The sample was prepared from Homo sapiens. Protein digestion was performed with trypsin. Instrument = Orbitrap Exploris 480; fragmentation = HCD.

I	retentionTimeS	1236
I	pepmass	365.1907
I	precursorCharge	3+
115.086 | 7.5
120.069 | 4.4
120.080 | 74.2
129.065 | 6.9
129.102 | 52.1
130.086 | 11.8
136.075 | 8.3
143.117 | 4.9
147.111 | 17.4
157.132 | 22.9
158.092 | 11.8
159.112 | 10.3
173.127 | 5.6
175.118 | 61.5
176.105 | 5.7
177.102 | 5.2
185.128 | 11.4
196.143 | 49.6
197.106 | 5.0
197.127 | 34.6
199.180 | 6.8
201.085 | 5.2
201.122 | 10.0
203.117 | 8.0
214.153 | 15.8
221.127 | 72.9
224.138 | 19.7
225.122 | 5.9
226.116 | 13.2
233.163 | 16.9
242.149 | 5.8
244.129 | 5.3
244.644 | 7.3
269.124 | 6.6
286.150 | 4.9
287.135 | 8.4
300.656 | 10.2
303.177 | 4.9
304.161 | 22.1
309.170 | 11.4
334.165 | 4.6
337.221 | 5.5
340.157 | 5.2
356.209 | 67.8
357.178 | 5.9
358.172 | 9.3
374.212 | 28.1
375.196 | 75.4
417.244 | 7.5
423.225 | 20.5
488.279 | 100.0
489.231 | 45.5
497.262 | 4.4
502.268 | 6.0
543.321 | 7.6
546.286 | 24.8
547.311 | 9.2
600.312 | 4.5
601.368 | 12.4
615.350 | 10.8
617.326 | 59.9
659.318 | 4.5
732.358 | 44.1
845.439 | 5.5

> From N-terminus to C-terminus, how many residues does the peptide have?
The peptide has 9 residues.

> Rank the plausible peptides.
TFLDKDAQR (99%)

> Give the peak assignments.
- immonium F, 120.080
- y1-NH3, 158.092
- y1, 175.118
- a2, 221.127
- y2-NH3, 286.150
- y5-NH3++, 300.656
- y2, 303.177
- y5++, 309.170
- y6-NH3++, 358.172
- y3, 374.212
- y7++, 423.225
- y5-NH3, 600.312
- y5, 617.326
- y6, 732.358
- y7, 845.439

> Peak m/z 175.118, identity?
m/z 175.118 = y1; the last residue (R), charge 1+.

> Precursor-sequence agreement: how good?
From the calculated m/z, 365.1927, an error of -5.6 ppm follows.

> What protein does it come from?
Remodeling and spacing factor 1 (RSF1, Q96T23), residues 594 to 602.